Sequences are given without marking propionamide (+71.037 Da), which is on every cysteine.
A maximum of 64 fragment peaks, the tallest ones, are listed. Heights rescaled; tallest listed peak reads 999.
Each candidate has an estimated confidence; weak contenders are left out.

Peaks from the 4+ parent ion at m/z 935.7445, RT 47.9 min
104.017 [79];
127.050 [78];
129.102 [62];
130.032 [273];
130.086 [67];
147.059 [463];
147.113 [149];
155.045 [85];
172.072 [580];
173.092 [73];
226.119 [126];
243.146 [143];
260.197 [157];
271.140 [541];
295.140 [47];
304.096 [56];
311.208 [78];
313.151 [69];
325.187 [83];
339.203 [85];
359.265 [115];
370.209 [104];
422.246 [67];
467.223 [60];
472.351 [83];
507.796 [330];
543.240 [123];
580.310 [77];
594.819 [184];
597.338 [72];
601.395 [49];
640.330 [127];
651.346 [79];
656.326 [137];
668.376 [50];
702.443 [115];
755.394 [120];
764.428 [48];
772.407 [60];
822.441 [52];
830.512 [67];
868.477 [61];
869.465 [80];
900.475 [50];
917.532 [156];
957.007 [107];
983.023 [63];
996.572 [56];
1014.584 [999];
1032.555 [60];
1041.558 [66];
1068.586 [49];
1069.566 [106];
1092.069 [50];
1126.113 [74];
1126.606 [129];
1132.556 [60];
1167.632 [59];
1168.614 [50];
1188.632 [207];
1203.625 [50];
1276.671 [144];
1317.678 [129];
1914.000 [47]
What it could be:
1) GNVVNLALGFSHPIDHQLPAGITAECPSQTEIVLK, firm
Modified residues: only the fixed ones | Molecular formula: C166H267N45O51S | Mass error: +2.3 ppm | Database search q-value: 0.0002 | Measured neutral mass: 3738.949 Da | Order taken from the database: G1-N2, N5-L6, L8-Q17, P19-G21, T23-A24, S28-Q29
Ions assigned: y9 1014.58, b2 172.07, b3 271.14, y9^2 507.80, y10 1188.63, y10^2 594.82, y2 260.20, y8 917.53, y1 147.11, b25^2 1276.67, a3 243.15, PSQTEI internal 656.33, y11 1317.68, b22^2 iso1 1126.61, PAG internal 226.12, PSQTE internal 543.24, y3 359.27, y6 702.44, b18^2 957.01, b21^2 1069.57, b4 370.21, b2-NH3 155.05, QLP internal 339.20, y4 472.35, b7-NH3 651.35, b6-NH3 580.31, b22^2 1126.11, TA internal 173.09, b6 597.34, PSQ internal 313.15, y1-NH3 130.09, y1-H2O 129.10, b5-NH3 467.22, b23-H2O^2 1167.63, y9-H2O 996.57, EC internal 304.10, b24-NH3^2 1203.63, b17^2 900.48, b7 668.38, y5 601.40, b8-NH3 764.43, PSQ-H2O internal 295.14

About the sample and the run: Proteolytic enzyme: trypsin. Instrument of acquisition: Q Exactive.